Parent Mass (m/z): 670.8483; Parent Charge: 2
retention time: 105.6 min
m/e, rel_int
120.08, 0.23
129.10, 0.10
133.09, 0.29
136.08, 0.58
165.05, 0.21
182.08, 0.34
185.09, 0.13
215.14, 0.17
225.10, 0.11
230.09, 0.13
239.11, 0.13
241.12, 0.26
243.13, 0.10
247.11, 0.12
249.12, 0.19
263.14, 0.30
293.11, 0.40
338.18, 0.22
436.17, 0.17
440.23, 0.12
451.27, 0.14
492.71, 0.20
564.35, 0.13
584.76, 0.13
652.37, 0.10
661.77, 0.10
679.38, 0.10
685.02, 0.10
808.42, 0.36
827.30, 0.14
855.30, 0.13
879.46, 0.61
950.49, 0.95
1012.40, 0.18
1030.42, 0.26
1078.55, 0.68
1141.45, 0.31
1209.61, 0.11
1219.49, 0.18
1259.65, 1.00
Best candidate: SHILIDEAAQML [0.99]
Modifications: none | Calculated monoisotopic mass: 1339.6806 Da | Explained intensity: 37% | Bond coverage: 9 of 11 | Protein match: 3'-5' exoribonuclease HELZ2 (HELZ2, Q9BYK8) | Residues: 909-920 | Organism: Homo sapiens | Measured neutral mass: 1339.682 Da
Labelled peaks:
- 225.10: b2
- 263.14: y2
- 338.18: b3
- 440.23: b8^2+
- 451.27: b4
- 564.35: b5
- 679.38: b6
- 808.42: b7
- 879.46: b8
- 950.49: b9
- 1078.55: b10

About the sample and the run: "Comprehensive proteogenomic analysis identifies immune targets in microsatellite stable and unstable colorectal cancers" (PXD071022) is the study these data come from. The sample was prepared from Homo sapiens. Recorded for this sample: material: primary tumor tissue (colon); clinical group: colorectal adenocarcinoma; extract: HLA class I peptides (W6/32 immunoprecipitation). There was no protease digestion in this experiment. The instrument was Orbitrap Ascend.